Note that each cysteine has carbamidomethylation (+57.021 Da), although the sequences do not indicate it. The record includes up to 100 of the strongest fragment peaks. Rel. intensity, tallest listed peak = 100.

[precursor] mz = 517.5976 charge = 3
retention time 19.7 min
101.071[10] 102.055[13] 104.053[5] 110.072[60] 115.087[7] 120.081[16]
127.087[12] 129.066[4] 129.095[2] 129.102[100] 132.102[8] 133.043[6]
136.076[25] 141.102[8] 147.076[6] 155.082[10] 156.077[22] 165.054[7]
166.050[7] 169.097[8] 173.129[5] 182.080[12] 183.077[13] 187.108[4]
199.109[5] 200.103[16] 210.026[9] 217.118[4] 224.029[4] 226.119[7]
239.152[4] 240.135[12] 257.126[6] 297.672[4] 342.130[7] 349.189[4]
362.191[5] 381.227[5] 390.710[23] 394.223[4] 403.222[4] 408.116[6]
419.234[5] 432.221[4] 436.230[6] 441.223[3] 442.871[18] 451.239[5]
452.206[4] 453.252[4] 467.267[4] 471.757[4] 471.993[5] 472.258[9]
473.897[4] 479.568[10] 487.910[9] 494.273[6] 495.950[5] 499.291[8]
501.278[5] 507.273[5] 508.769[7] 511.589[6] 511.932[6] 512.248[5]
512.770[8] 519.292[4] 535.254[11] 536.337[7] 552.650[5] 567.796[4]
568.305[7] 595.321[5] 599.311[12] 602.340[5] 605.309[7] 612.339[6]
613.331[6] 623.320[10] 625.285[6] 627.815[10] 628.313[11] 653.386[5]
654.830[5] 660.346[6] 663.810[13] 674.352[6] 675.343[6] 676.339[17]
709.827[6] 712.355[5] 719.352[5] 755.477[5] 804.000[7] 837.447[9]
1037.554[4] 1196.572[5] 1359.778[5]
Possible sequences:
* AQGPCTVTITHKTH, probability 0.50
* AQGPPKPNTDEGGAVL, probability 0.45
Neutral mass: 1549.771 Da
Annotation (top candidate): 156.077 y1+, 129.066 y2++, 623.320 y5+, 837.447 y7+, 419.234 y7++, 1037.554 y9+, 519.292 y9++, 599.311 y10++, 432.221 y11+++, 676.339 y12++, 200.103 b2+, 257.126 b3+, 605.309 y5-H2O+, 183.077 b2-NH3+, 511.589 p-H2O+++, 101.071 imm. Q, 110.072 imm. H, 133.043 imm. C(cam)

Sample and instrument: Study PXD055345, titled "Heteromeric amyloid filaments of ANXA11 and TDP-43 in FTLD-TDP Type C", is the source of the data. The sample derives from Homo sapiens. Proteins were subjected to digestion with chymotrypsin. The fragmentation method was HCD, and the measurements were made on Q Exactive Plus.